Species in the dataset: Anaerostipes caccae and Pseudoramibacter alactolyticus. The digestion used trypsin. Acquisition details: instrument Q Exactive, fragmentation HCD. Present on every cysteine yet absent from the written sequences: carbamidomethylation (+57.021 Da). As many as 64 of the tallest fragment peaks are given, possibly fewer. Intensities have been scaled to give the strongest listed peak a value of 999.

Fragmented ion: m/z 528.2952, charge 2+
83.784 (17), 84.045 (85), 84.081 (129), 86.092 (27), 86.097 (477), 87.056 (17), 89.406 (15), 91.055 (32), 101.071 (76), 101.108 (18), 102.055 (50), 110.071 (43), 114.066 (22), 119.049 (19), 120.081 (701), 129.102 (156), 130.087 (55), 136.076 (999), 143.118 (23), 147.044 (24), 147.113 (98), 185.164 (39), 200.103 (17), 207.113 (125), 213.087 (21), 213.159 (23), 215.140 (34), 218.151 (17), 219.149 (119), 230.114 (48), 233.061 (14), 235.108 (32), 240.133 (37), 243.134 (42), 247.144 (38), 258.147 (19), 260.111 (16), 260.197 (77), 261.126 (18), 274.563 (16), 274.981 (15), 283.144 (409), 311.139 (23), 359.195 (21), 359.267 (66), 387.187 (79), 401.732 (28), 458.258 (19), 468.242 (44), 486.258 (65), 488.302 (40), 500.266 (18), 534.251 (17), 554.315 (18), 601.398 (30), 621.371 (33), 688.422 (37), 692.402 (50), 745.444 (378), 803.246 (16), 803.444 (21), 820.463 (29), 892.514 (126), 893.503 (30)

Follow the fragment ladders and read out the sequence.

For the precursor at m/z 528.2952 in charge state 2+, the neutral mass is 1054.576 Da.

y series, C-terminal end first, starting from the mass of water plus a proton (19.018):
y1 147.113: +128.095 = K
y2 260.197: +113.084 = L/I
y3 359.267: +99.070 = V
y5 601.398: +242.131 = tentatively E + L/I, or K + N, order unknown
y6 688.422: +87.024 = S
y7 745.444: +57.022 = G
y8 892.514: +147.070 = F
Remainder from the last y ion to MH+: 163.07 = Y

The steps fix YFGS(242.131 Da)VLK, where a mass stands for residues that they leave open. Any L could be I.

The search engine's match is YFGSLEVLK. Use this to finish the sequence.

The gap of 242.131 is LE, calculated 242.127.
Total: 1054.570 Da calculated, 1054.576 Da from the precursor.

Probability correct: 99%
Peak assignments: 84.05 = immonium E-H2O; 84.08 = immonium K-NH3; 86.10 = immonium L/I; 101.11 = immonium K; 102.06 = immonium E; 120.08 = immonium F; 129.10 = y(1)-H2O; 130.09 = y(1)-NH3; 136.08 = immonium Y; 147.11 = y(1); 185.16 = internal-VL-CO; 213.16 = internal-VL; 215.14 = internal-LE-CO; 240.13 = internal-GSL-H2O; 243.13 = internal-LE; 258.15 = internal-GSL; 260.20 = y(2); 283.14 = a(2); 311.14 = b(2); 359.27 = y(3); 387.19 = internal-GSLE; 601.40 = y(5); 688.42 = y(6); 745.44 = y(7); 892.51 = y(8)